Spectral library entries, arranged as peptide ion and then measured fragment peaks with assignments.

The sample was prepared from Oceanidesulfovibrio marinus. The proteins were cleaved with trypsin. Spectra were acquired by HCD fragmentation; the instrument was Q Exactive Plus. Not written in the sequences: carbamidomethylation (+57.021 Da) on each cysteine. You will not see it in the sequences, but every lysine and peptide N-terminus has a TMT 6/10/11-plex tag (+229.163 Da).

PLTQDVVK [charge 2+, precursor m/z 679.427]
> (102.0552 6)
> (110.0714 6)
> (120.0808 19)
> (136.0755 11)
> (169.8514 9)
> (169.8608 7)
> (173.1494 6)
> (175.1187 8)
> (176.1593 8)
> (230.1698 100) "cleaved tag"
> (248.1801 8)
> (343.2532 7)
> (376.2747 55) "y1"
> (412.3106 9) "a2"
> (440.3058 20) "b2"
> (447.3118 6)
> (473.3273 13)
> (475.3430 16) "y2"
> (491.2633 11)
> (494.7694 7)
> (522.2688 10)
> (538.8489 8)
> (541.3541 12) "b3"
> (574.4113 38) "y3"
> (615.3949 7)
> (624.3921 7)
> (643.3561 10)
> (657.3571 11)
> (657.4180 8)
> (658.4390 30)
> (670.4233 14) "precursor-H2O 2+"
> (689.4381 11) "y4"
> (784.4390 34) "b5"
> (817.4968 9) "y5"
> (883.5079 10) "b6"
> (918.5457 15) "y6"
> (982.5823 11) "b7"
> (1128.6832 15)
> (1199.7205 25)
> (1202.7301 22)
Match confidence: almost certain, 99%

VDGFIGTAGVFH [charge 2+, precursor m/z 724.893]
> (110.0715 38) "imm(H)"
> (120.0809 18) "imm(F)"
> (136.0756 9)
> (156.0766 100) "y1"
> (159.0915 13)
> (169.0970 9)
> (175.1187 6)
> (197.1284 4)
> (213.0867 5)
> (230.1700 19) "cleaved tag"
> (235.1189 9)
> (245.1808 14)
> (248.1804 8)
> (285.1338 13) "y2-H2O"
> (303.1446 46) "y2"
> (329.2375 5) "b1"
> (376.2749 25)
> (444.2656 13) "b2"
> (447.3127 4)
> (451.2528 7)
> (459.2347 4) "y4"
> (473.3278 14)
> (486.7708 10)
> (491.3018 6)
> (515.2810 4)
> (524.2866 5)
> (581.3133 6)
> (648.3544 11) "b4"
> (692.9063 5)
> (699.3989 5)
> (761.4377 10) "b5"
> (818.4631 5) "b6"
> (846.4304 4)
> (919.5078 6) "b7"
> (967.4936 5)
> (990.5461 6) "b8"
> (1047.5673 26) "b9"
> (1118.6398 5) "a10"
> (1146.6360 17) "b10"
> (1293.7006 9) "b11"
Match confidence: almost certain, 99%

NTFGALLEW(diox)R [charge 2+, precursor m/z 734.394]
> (110.0717 31)
> (120.0811 16) "imm(F)"
> (136.0758 15)
> (158.0923 15) "y1-NH3"
> (159.0916 15) "imm(W)"
> (169.1336 12)
> (175.1191 100) "y1"
> (197.1286 12)
> (199.1080 12)
> (227.1026 25)
> (230.1704 69) "cleaved tag"
> (284.1394 12)
> (338.1823 15)
> (344.2130 17) "b1"
> (376.1613 28) "y2-NH3"
> (376.2757 73)
> (393.1884 27) "y2"
> (397.2235 24)
> (399.1509 25)
> (410.7299 12)
> (445.2606 12) "b2"
> (448.2582 19)
> (507.3165 37)
> (531.2927 14)
> (622.3437 39)
> (647.2820 33)
> (674.3646 12)
> (679.8379 12)
> (685.3729 15)
> (700.3452 21)
> (716.3869 40)
> (717.3721 64)
> (720.3870 19) "b5"
> (725.8840 18) "precursor-NH3 2+"
> (788.9044 13)
> (798.4587 18)
> (833.4725 21) "b6"
> (1075.5994 12) "b8"
> (1309.6520 16)
> (1310.6594 21)
Match confidence: highly likely, 90%